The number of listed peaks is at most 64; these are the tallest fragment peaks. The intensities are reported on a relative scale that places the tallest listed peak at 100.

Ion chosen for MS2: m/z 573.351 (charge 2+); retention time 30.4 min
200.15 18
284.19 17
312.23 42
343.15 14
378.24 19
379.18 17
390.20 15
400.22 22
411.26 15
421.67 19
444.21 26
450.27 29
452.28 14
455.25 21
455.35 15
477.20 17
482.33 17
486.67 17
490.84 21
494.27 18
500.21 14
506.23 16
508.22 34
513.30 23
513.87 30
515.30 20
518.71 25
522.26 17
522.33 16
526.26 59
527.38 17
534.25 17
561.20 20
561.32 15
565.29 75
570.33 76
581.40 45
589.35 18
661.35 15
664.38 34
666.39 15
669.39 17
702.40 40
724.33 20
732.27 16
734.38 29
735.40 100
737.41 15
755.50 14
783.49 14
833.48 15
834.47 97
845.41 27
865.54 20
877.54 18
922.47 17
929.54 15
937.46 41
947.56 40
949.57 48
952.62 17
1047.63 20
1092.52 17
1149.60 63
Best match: VVLVAVDKGVF [confident, 99%]
Mods: none; Matched intensity: 30%; Backbone bonds with an ion: 6 of 10; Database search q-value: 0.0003; From protein: Complement C3 (C3, P01024); Observed mass: 1144.687 Da; Specificity: one end was not made by the enzyme; Order not shown by the fragments: K8-F11
Ion assignments: 450.27: y4, 565.29: y5, 735.40: y7, 834.47: y8, 947.56: y9, 312.23: b3, 482.33: b5, 581.40: b6, 929.54: y9-H2O, 515.30: y10-NH3++, 284.19: int. LVA, 400.22: int. VDKG

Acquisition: Taxonomy: Homo sapiens. Proteins were subjected to digestion with trypsin. Tandem mass spectra were obtained on maXis.